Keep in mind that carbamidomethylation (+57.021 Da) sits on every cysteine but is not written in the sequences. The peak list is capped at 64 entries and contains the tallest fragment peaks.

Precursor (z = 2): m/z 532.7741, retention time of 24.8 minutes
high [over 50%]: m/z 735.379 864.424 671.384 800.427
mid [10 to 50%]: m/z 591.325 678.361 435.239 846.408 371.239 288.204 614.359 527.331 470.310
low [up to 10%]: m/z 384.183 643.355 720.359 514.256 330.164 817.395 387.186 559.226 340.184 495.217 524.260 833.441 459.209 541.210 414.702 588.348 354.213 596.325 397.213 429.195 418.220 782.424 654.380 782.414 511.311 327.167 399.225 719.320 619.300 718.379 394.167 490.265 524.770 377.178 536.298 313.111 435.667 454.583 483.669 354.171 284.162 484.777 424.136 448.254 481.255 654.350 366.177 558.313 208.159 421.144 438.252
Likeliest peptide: SLEGSGVM[Oxidation]IR [0.99]
Modified residues: oxidation on M8; Explained intensity: 75%; Source protein: Outer membrane protein (CCNA_00201, A0A0H3C5D4); Position in protein: 96-105; Precursor neutral mass: 1063.534 Da; Stretches of unproven order: S1-L2, G6-V7, I9-R10
Marked peaks: 735.38 y7 | 864.42 y8 | 671.38 y7-CH4SO | 800.43 y8-CH4SO | 591.33 y5 | 678.36 y6 | 435.24 y3 | 846.41 y8-H2O | 371.24 y3-CH4SO | 288.20 y2 | 614.36 y6-CH4SO | 527.33 y5-CH4SO | 470.31 y4-CH4SO | 330.16 b3 | 387.19 b4 | 524.26 precursor-NH3(2+) | 418.22 y3-NH3

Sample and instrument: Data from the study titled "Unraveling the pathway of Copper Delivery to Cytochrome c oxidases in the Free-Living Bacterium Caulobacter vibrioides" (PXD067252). Sample: Caulobacter vibrioides NA1000. Experimental condition: strain: NA1000; material: whole cells. The protease used was trypsin. Instrument | timsTOF Pro.